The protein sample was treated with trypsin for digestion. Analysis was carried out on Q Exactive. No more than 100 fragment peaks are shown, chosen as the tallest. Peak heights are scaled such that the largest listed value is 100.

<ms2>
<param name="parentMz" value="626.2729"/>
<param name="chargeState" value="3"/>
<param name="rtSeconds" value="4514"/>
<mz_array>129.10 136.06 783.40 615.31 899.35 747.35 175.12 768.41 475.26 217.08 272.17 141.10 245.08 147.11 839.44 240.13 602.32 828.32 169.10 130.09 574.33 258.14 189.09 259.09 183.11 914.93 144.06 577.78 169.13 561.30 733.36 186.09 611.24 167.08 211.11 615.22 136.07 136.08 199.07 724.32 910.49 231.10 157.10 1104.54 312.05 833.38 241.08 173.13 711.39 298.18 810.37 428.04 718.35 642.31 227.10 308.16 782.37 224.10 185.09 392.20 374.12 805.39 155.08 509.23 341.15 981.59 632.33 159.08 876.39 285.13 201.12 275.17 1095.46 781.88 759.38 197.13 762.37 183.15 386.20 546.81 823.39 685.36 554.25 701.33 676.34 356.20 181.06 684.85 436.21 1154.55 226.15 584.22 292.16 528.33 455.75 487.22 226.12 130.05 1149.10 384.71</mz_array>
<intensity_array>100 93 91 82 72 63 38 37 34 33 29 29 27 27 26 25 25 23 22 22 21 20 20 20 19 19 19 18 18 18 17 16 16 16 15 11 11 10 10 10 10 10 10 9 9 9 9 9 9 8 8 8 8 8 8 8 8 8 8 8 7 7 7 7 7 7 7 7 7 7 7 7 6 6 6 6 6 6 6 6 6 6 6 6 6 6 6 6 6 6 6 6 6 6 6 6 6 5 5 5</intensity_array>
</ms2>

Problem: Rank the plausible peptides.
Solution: DTPS[+79.9663]LEDEAAGHVTQAR - 0.98

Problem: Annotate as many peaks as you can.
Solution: 175.12 -> y1 | 189.09 -> a2 | 199.07 -> b2-H2O | 217.08 -> b2 | 356.20 -> y6^2 | 384.71 -> y7^2 | 455.75 -> y9^2 | 475.26 -> y4 | 554.25 -> y15^3 | 574.33 -> y5 | 577.78 -> y11^2 | 642.31 -> y12^2 | 711.39 -> y6 | 733.36 -> y14-H3PO4^2 | 768.41 -> y7 | 781.88 -> y15-H3PO4^2 | 839.44 -> y8 | 910.49 -> y9 | 1154.55 -> y11